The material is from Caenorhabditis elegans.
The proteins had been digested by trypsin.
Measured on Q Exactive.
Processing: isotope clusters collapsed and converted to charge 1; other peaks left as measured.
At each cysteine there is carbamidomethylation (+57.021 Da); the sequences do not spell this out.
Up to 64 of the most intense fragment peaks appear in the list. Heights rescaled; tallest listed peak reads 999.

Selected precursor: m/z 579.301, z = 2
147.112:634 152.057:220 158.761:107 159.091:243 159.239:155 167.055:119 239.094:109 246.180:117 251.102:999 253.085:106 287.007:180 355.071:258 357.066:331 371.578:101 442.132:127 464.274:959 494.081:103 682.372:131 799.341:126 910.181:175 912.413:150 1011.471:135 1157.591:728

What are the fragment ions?
mz,ion
147.112,y1
246.180,y2
464.274,y7++
799.341,b6
912.413,b7
1011.471,b8
1157.591,p
159.091,immonium W

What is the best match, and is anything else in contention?
N(deam)DWRPELVK
Confidence: 98%

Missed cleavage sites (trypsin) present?
No missed sites.

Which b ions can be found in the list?
b6, b7 and b8.

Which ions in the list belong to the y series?
y1, y2 and y7.